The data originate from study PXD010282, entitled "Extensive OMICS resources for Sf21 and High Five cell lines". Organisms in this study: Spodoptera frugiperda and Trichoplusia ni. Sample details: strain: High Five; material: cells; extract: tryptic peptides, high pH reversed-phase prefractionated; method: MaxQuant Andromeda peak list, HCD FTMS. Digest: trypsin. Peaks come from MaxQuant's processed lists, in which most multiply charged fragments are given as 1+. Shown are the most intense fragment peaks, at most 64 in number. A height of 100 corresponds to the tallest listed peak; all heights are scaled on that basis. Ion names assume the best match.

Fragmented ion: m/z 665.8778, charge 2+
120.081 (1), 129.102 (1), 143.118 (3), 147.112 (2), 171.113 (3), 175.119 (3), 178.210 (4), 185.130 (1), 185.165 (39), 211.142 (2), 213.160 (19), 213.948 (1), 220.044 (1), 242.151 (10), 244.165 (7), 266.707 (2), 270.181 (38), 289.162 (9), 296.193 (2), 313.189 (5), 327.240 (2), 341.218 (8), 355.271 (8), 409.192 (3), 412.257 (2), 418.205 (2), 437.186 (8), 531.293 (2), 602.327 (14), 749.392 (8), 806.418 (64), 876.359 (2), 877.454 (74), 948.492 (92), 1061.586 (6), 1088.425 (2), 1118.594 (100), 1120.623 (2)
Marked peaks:
| m/z | ion |
|---|---|
| 120.081 | imm. F |
| 143.118 | GL-CO internal |
| 171.113 | GL internal |
| 175.119 | y1 |
| 185.130 | LA internal |
| 185.165 | a2 |
| 213.160 | b2 |
| 242.151 | GLA internal |
| 270.181 | b3 |
| 289.162 | y2 |
| 313.189 | GLAA internal |
| 341.218 | VGLA internal |
| 418.205 | y3 |
| 531.293 | y4 |
| 602.327 | y5 |
| 749.392 | y6 |
| 806.418 | y7 |
| 877.454 | y8 |
| 948.492 | y9 |
| 1118.594 | y11 |
Likeliest peptide: LVGLAAGFALENR (0.99)
Calculated mass: 1329.7405 Da | Intensity explained: 90% | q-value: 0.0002 | Precursor neutral mass: 1329.741 Da